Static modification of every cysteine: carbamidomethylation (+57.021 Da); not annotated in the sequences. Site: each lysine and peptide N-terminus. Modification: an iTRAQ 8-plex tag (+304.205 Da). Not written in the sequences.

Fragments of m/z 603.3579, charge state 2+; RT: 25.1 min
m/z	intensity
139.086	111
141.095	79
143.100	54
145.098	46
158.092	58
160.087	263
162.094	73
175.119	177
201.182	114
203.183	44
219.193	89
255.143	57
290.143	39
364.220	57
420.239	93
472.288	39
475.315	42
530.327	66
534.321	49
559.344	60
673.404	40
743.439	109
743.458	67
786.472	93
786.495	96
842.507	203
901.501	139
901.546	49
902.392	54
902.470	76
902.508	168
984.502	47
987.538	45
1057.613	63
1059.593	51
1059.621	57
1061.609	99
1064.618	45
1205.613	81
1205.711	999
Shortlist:
* DIAINISR: 0.80
Labelled peaks:
139.086	111	unassigned
141.095	79	unassigned
143.100	54	unassigned
145.098	46	unassigned
158.092	58	y1-NH3
160.087	263	unassigned
162.094	73	unassigned
175.119	177	y1
201.182	114	unassigned
203.183	44	unassigned
219.193	89	unassigned
255.143	57	unassigned
290.143	39	unassigned
364.220	57	unassigned
420.239	93	b1
472.288	39	unassigned
475.315	42	unassigned
530.327	66	unassigned
534.321	49	unassigned
559.344	60	unassigned
673.404	40	y6
743.439	109	unassigned
743.458	67	unassigned
786.472	93	y7
786.495	96	unassigned
842.507	203	unassigned
901.501	139	unassigned
901.546	49	unassigned
902.392	54	unassigned
902.470	76	unassigned
902.508	168	unassigned
984.502	47	unassigned
987.538	45	unassigned
1057.613	63	unassigned
1059.593	51	unassigned
1059.621	57	unassigned
1061.609	99	unassigned
1064.618	45	unassigned
1205.613	81	unassigned
1205.711	999	p

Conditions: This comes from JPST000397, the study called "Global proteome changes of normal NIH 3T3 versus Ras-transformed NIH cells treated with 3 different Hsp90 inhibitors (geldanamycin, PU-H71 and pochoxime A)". The analysed material came from Mus musculus. Digested with trypsin. Instrument | TripleTOF 5600.